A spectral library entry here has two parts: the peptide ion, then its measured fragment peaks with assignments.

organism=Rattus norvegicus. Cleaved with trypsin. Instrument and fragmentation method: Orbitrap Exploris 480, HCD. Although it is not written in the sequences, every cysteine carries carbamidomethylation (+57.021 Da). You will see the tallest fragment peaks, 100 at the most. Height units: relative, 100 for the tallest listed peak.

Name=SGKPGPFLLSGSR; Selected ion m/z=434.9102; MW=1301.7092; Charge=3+
# ProductMz;Int.;annotation
120.081;6;Imm-F
129.102;9;
136.075;4;
144.536;3;
155.082;4;PG internal
158.093;4;y1-17
175.119;8;y1
187.109;3;
204.134;3;
217.136;3;
232.155;3;
245.124;6;y2-17
262.152;3;y2
263.147;3;
269.161;3;
273.156;4;b3
286.145;5;
302.145;5;y3-17
319.172;19;y3
322.182;10;
357.249;5;
371.210;8;
378.726;3;
388.196;3;y4-18
389.180;6;y4-17
399.203;12;PGPF internal
406.154;2;
406.204;100;y4
406.273;4;
417.247;3;
427.232;11;b5
432.243;3;
455.218;3;
482.276;3;
484.292;6;
501.277;8;y5-18
502.271;6;
512.285;12;b11-18^2
513.306;6;
515.790;3;y10^2
519.288;71;y5
522.254;3;
527.300;8;
529.277;6;
530.758;4;
531.263;4;
572.962;3;
574.295;4;
632.372;25;y6
640.386;6;
643.360;4;a7
653.338;10;b7-18
658.343;8;
671.352;53;b7
697.394;5;
725.400;4;
756.436;6;a8
757.460;3;
771.349;3;
779.439;6;y7
784.433;32;b8
844.454;6;
1060.542;4;
END
Assignment confidence: near certain, 99%

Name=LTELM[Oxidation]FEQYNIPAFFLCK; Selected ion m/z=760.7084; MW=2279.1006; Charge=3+
# ProductMz;Int.;annotation
110.071;34;
120.080;19;Imm-F
136.075;36;Imm-Y
141.102;9;
143.118;11;
166.060;10;
175.118;6;
180.241;6;
183.151;7;
185.163;13;
187.144;9;a2
213.160;7;
215.139;16;b2
229.119;9;
240.099;7;
251.151;31;
261.125;6;
278.114;9;
301.115;6;
307.142;20;y2
316.166;18;PAF internal
344.184;8;b3
345.099;7;
366.176;9;
420.227;13;y3
436.241;7;
441.730;19;y7^2
463.233;15;PAFF internal
500.226;7;
534.238;8;
548.302;8;
565.740;10;
567.294;17;y4
576.312;10;
599.271;6;
604.296;11;b5
607.776;9;
608.279;17;
621.769;8;
622.279;36;
633.281;10;
647.262;11;
648.286;8;
664.351;10;
689.813;24;
695.291;7;
703.809;27;
714.357;31;y5
743.347;20;
746.367;11;
779.371;12;
785.395;18;y6
803.425;9;
816.394;9;
825.403;9;
850.431;11;
851.448;8;
878.424;14;
882.454;100;y7
884.453;18;
992.450;9;
993.404;11;
1008.482;10;b8
1106.498;16;
1156.472;12;
1206.613;10;
1269.557;14;
1307.650;12;
2277.446;7;
END
Assignment confidence: near certain, 99%

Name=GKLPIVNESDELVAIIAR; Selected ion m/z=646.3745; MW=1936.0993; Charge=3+
# ProductMz;Int.;annotation
116.773;4;
120.081;14;
133.569;6;
136.077;7;
139.804;5;
144.066;7;
159.408;5;
175.119;7;y1
175.821;5;
186.076;6;
186.124;13;b2
201.124;7;
242.949;5;
289.620;5;
290.086;9;
299.206;7;b3
300.154;8;
359.242;17;y3
409.077;6;
472.324;35;y4
543.360;100;y5
547.301;5;
566.367;17;
608.414;10;b6
642.428;65;y6
713.448;6;
755.510;15;y7
839.431;8;
955.056;6;
999.582;8;y9
1000.597;8;
1153.918;7;
1182.606;23;b11
1296.691;9;
END
Assignment confidence: near certain, 99%